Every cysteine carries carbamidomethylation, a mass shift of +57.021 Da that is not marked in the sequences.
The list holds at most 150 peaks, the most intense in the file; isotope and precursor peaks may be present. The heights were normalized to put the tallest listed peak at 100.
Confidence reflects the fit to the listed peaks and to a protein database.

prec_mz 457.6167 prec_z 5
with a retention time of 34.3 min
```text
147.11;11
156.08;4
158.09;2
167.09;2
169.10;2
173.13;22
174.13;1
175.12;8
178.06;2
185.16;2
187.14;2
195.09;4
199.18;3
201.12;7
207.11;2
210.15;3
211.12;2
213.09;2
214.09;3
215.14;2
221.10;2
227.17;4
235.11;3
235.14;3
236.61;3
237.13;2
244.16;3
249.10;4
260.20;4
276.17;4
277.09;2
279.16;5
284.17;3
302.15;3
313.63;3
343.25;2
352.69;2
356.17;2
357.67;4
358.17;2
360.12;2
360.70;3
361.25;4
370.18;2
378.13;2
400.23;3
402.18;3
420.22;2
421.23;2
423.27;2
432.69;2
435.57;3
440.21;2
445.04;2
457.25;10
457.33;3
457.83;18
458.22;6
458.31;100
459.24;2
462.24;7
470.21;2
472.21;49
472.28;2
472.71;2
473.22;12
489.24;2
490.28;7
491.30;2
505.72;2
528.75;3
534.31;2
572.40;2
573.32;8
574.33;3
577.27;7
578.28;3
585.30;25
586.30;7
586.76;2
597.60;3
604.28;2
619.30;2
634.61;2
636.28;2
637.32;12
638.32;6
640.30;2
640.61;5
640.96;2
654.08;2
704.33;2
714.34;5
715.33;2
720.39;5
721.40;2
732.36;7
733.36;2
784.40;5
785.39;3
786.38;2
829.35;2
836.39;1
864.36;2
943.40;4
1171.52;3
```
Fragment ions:
m/z 175.12: y1
m/z 276.17: y2
m/z 462.24: y3
m/z 577.27: y4
m/z 357.67: y5++
m/z 829.35: y6
m/z 943.40: y7
m/z 472.21: y7++
m/z 528.75: y8++
m/z 1171.52: y9
m/z 704.33: y11++
m/z 836.39: y13++
m/z 235.11: b2
m/z 714.34: b6
m/z 158.09: y1-NH3
m/z 207.11: a2
m/z 578.28: y4 iso1
Peptide: FSIQHTYHVDINDHDWTR, probability 0.99
Modifications: none
Elemental formula: C102H142N30O31
Calculated monoisotopic mass: 2283.0457 Da
Mass error: +0.6 ppm
Explained intensity: 20%
Order not fixed by the main ion series: F1-S2, I3-H5, H8-V9

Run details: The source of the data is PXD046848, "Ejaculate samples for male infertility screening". Sample origin: Homo sapiens. Sample conditions: material: seminal plasma; clinical group: healthy normozoospermic fertile. Protease used: trypsin. The spectra were recorded on Q Exactive HF.